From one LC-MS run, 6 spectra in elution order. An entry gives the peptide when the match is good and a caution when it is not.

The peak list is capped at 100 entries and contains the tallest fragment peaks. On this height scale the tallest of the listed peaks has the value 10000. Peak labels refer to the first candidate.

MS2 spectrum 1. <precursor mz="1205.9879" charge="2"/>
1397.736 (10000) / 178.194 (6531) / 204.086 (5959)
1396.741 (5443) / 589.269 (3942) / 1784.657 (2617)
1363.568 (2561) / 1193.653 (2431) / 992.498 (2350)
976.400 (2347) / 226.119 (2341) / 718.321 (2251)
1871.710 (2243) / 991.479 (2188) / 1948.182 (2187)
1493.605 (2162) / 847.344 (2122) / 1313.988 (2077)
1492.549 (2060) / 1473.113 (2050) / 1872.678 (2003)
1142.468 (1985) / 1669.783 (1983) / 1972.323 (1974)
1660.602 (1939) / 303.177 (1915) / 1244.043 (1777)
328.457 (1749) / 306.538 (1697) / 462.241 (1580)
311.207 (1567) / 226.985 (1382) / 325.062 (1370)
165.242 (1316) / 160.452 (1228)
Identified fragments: 589.269 [y(7)], 1784.657 [y(16)], 976.400 [y(10)], 226.119 [b(3)], 718.321 [y(8)], 1871.710 [y(17)], 847.344 [y(9)], 1492.549 [y(14)]
Rank 1: AGPLGGSSYEEEEEEEEGGGGGER [90%]

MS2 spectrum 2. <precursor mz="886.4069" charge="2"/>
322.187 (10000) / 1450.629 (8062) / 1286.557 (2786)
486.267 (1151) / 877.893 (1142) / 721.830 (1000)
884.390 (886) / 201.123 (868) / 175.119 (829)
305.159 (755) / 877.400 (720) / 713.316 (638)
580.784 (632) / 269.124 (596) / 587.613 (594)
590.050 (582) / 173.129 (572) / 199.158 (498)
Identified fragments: 322.187 [y(2)], 1450.629 [b(14)], 1286.557 [y(12)], 486.267 [b(4)], 877.893 [precursor-NH3²⁺], 721.830 [y(13)²⁺], 884.390 [y(8)], 201.123 [b(2)], 175.119 [y(1)], 305.159 [y(2)-NH3], 877.400 [precursor-H2O²⁺], 713.316 [y(13)-NH3²⁺], 173.129 [a(2)]
Rank 1: SLERPMSSASMASDFR [90%]

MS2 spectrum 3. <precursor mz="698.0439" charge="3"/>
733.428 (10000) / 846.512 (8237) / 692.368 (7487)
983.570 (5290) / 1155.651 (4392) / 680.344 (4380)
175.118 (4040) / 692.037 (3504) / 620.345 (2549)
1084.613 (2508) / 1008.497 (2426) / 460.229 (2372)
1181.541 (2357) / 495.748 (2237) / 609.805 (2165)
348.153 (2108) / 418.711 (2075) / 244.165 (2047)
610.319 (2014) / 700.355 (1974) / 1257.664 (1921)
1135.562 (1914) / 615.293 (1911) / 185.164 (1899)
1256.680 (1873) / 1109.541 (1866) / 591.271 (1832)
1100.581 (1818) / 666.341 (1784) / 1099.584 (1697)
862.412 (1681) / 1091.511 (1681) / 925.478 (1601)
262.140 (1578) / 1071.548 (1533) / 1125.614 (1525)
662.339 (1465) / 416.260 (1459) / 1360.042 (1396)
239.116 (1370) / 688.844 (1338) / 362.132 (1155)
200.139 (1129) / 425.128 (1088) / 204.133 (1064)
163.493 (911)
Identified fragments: 733.428 [y(6)], 846.512 [y(7)], 692.368 [precursor-NH3³⁺], 983.570 [y(8)], 1155.651 [y(10)], 680.344 [b(12)²⁺], 175.118 [y(1)], 692.037 [precursor-H2O³⁺], 620.345 [y(5)], 1084.613 [y(9)], 1008.497 [b(9)], 460.229 [b(8)-H2O²⁺], 495.748 [b(9)-H2O²⁺], 418.711 [b(7)²⁺], 615.293 [b(11)-NH3²⁺], 1109.541 [b(10)]
Rank 1: RPIMSNHTATHILNFALR [90%]

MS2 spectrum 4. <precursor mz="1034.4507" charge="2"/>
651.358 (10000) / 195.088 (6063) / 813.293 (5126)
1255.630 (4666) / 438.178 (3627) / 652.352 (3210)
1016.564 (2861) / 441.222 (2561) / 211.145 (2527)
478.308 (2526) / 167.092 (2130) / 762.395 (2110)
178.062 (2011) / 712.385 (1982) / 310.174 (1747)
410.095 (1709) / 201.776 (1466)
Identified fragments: 651.358 [y(5)], 195.088 [b(2)], 813.293 [b(7)], 1255.630 [y(10)], 438.178 [b(4)], 441.222 [y(3)], 211.145 [internal PL], 167.092 [a(2)], 762.395 [y(6)-NH3], 310.174 [y(2)]
Rank 1: GHNEMDEPMFTQPLMYK [90%]

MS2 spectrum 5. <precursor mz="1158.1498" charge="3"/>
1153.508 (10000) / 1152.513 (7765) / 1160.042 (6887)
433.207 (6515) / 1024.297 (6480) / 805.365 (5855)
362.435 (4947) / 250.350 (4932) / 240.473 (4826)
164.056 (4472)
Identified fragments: 1153.508 [y(9) isotope], 1152.513 [y(9)], 433.207 [y(4)], 805.365 [y(6)]
Rank 1: EKLDGLYEC(+57.02)ILC(+57.02)AC(+57.02)C(+57.02)STSC(+57.02)PSYWWNGDK [60%]

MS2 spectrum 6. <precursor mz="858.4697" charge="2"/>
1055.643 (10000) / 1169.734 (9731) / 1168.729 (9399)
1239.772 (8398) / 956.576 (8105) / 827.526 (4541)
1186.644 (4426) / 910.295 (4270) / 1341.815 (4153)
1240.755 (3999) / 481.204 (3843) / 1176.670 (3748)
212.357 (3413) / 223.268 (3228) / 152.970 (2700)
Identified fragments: 1055.643 [y(9)], 1169.734 [y(10) isotope], 1168.729 [y(10)], 1239.772 [y(11)], 956.576 [y(8)], 827.526 [y(7)]
Rank 1: SC(+57.02)QTALVEILDVIVR [90%]

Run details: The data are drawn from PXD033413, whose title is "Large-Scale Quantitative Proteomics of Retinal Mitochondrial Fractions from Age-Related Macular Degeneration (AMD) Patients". Sampled organism(s): Homo sapiens. Experimental condition: material: retinal pigment epithelium, organelle-enriched fraction; clinical group: early AMD (Minnesota Grading System stage 2). Peptides were generated by digestion with trypsin. Instrument: Orbitrap Fusion Lumos.